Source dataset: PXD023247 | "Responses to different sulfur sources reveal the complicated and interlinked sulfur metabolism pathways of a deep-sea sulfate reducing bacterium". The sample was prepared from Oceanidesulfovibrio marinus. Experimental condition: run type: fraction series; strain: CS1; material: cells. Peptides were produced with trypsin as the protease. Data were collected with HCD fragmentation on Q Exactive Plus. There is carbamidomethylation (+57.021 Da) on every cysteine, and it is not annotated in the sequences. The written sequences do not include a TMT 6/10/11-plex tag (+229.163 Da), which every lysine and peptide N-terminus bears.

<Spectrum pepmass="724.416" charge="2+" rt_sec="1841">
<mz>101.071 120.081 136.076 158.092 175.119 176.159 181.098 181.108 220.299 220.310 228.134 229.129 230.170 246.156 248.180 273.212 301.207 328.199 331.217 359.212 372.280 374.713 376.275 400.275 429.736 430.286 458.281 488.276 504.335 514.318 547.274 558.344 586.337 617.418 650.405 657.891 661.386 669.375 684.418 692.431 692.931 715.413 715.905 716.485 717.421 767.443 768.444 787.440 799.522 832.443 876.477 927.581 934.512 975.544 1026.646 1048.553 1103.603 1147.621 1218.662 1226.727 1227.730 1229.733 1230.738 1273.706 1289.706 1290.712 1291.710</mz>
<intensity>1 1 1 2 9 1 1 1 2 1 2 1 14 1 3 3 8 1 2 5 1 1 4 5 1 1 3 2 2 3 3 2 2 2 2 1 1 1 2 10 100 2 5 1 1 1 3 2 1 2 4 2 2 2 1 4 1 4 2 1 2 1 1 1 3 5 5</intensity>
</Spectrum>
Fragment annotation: 175.119: y1; 246.156: y2; 787.440: y7; 934.512: y8; 1048.553: y9; 1147.621: y10; 301.207: b1; 400.275: b2; 514.318: b3; 661.386: b4; 876.477: b6; 975.544: b7; 1103.603: b8; 1273.706: b10; 158.092: y1-NH3; 229.129: y2-NH3; 328.199: y3-NH3; 273.212: a1; 372.280: a2; 715.413: p-H2O^2+; 715.905: p-NH3^2+; 101.071: immonium Q; 120.081: immonium F; 230.170: cleaved tag
Assignment: AVNFSQVQVAR
Posterior probability: 99%
PTMs: only the fixed ones | Elemental formula: C61[13C]4H107N18[15N]O18 | Explained intensity: 29% | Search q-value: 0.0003 | Precursor neutral mass: 1446.817 Da | Order not fixed by the main ion series: S5-Q6